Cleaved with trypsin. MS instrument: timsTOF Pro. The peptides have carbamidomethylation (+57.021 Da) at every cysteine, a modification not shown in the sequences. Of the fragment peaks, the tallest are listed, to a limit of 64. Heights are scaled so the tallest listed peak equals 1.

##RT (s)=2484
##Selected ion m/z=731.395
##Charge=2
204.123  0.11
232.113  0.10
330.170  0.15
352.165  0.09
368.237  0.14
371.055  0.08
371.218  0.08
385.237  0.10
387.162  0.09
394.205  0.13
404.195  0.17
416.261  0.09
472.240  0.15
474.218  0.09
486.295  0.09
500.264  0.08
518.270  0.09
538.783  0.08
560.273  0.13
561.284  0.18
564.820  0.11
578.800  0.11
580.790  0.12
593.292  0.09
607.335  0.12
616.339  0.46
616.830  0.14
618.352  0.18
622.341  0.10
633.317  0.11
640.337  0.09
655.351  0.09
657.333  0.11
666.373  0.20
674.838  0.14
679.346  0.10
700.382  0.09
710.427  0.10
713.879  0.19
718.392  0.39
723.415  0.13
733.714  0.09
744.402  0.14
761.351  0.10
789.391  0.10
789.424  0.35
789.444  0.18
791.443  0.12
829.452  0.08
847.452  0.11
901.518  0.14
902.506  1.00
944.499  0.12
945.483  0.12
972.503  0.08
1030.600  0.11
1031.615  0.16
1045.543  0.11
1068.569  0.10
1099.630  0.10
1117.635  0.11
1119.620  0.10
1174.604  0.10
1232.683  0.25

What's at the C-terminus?
Lysine, i.e. K.

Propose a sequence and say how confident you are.
MVNSKLATVEELK
Probability correct: 0.99

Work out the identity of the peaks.
* 371.218 = y3-H2O
* 500.264 = y4-H2O
* 518.270 = y4
* 560.273 = b5
* 593.292 = b11-NH3++
* 607.335 = y11-H2O++
* 616.339 = y11++
* 655.351 = b6-H2O
* 700.382 = y6-H2O
* 718.392 = y6
* 744.402 = b7
* 789.444 = y7
* 902.506 = y8
* 944.499 = b9
* 1030.600 = y9
* 1099.630 = y10-H2O
* 1117.635 = y10